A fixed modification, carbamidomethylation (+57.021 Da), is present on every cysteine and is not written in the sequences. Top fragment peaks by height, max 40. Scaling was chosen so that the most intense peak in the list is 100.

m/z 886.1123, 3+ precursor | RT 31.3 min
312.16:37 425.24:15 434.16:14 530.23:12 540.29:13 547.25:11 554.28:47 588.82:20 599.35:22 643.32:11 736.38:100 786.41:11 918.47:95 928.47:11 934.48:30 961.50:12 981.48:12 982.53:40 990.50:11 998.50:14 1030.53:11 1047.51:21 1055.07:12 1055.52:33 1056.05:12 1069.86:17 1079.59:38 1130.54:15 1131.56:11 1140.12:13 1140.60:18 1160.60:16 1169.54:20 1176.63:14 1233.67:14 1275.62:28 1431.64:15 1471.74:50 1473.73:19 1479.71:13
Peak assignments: y5 = 599.35, y9 = 982.53, y10 +P = 1079.59, y10++ = 540.29, y11 +P = 1176.63, y11++ = 588.82, y12 +G = 1233.67, y17++ = 934.48, y18++ +Q = 998.50, y19++ +L = 1055.07, y21++ +GL = 1140.12, b4 = 434.16, b5 +L = 547.25, b13 = 1479.71, y21-NH3++ = 1131.56, b5-NH3 = 530.23, b6-NH3 = 643.32, internal PVEV = 425.24
Matches:
1. DNFGLLQPHWVDGPPPASQPVEVR as its M+1 isotope, 80%
2. DNFGLLQ(deam)PHWVDGPPPASQPVEVR, 5%

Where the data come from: The sample was sourced from Myxococcus xanthus DK 1622. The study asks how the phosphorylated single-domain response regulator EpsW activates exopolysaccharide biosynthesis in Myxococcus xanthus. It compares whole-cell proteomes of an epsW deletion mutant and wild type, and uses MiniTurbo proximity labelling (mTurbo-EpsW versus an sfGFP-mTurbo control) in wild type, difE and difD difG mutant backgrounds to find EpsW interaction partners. Conditions of this sample: strain: DK1622 background; material: cells. The proteins underwent trypsin digestion. Acquisition: HCD on Orbitrap Exploris 480.